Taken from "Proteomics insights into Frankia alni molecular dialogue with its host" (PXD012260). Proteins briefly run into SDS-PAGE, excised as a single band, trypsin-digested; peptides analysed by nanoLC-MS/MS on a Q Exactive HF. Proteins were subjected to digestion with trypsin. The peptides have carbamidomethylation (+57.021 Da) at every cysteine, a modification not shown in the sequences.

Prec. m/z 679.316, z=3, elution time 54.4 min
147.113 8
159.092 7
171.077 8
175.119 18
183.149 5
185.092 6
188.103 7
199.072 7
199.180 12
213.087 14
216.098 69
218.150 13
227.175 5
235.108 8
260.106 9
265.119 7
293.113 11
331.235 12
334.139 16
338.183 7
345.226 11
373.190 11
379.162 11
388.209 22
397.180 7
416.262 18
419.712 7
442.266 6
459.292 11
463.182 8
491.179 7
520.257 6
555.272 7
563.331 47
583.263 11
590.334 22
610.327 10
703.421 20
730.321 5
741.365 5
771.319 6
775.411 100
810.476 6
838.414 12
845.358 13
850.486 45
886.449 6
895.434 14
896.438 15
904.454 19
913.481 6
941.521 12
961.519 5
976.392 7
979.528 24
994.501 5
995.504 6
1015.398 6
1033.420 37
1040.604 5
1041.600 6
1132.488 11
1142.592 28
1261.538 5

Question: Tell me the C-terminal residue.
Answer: Arginine, i.e. R.

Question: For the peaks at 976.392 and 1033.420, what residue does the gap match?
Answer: For a gap of 57.028, the match is glycine (G), with residue mass 57.021.

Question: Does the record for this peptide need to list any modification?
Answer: No, nothing to report.

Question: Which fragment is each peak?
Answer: {"y(1)": 175.119, "y(3)": 345.226, "y(4)": 416.262, "y(5)": 563.331, "y(7)": 775.411, "y(7)(2+)": 388.209, "y(8)": 904.454, "b(4)": 397.180, "b(5)": 583.263, "b(7)": 845.358, "b(8)": 976.392, "b(9)": 1033.420, "b(10)": 1132.488, "b(11)": 1261.538, "y(8)-H2O": 886.449, "a(5)": 555.272, "DFA internal": 334.139, "imm. W": 159.092}

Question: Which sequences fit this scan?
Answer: GTTHWFDMGVEPDFAAVR, 99%
Further peaks fit a co-eluting peptide: LIDDSKVVAVVGPMFSGATK/3 at m/z 678.70, with y(1) 147.113, b(2) 227.175, y(7) 741.365, y(8) 838.414, y(9) 895.434, y(10) 994.501, b(10) 1040.604